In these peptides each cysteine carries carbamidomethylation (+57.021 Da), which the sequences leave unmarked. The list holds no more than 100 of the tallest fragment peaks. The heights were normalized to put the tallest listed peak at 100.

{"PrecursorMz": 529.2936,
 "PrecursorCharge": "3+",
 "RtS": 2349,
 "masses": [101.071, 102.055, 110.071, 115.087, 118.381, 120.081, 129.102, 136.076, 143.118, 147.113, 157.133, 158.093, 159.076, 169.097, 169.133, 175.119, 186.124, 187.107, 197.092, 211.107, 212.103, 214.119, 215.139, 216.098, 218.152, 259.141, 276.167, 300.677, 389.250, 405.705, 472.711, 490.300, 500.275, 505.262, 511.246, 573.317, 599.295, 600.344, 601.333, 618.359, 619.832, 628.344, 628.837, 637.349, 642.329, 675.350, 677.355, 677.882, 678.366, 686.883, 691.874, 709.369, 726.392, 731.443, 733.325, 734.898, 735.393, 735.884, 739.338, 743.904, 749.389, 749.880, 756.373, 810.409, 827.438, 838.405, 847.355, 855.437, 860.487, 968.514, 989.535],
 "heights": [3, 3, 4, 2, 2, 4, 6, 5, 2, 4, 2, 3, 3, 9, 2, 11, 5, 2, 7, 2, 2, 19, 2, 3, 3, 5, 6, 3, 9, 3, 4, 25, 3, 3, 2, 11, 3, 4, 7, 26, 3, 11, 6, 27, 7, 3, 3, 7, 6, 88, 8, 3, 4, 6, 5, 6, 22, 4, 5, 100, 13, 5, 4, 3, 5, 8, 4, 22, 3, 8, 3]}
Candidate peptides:
* VNVQREEIQTLTR (confidence 99%)
Formula: C66H116N22O23 | Monoisotopic mass: 1584.8584 Da | Mass error: +0.4 ppm | Matched intensity: 78% | Backbone bonds with an ion: 12 of 12 | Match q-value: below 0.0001 | Species: Toxoplasma gondii | Neutral mass: 1584.859 Da
Peaks accounted for:
101.07  Imm-Q
102.06  Imm-E
158.09  y_1-NH3
175.12  y_1
186.12  a_2
197.09  b_2-NH3
214.12  b_2
215.14  TL internal
259.14  y_2-NH3
276.17  y_2
300.68  y_5-H2O++
389.25  y_3
490.30  y_4
573.32  y_9++
600.34  y_5-H2O
601.33  y_5-NH3
618.36  y_5
628.34  y_10-H2O++
628.84  y_10-NH3++
637.35  y_10++
677.88  y_11-H2O++
678.37  y_11-NH3++
686.88  y_11++
709.37  b_6-NH3
726.39  b_6
731.44  y_6
734.90  y_12-H2O++
735.39  y_12-NH3++
743.90  y_12++
827.44  a_7
838.41  b_7-NH3
855.44  b_7
860.49  y_7
968.51  b_8
989.54  y_8

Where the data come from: Biological source: Toxoplasma gondii ME49. The proteins had been digested by trypsin. Instrument for these spectra: Orbitrap Eclipse.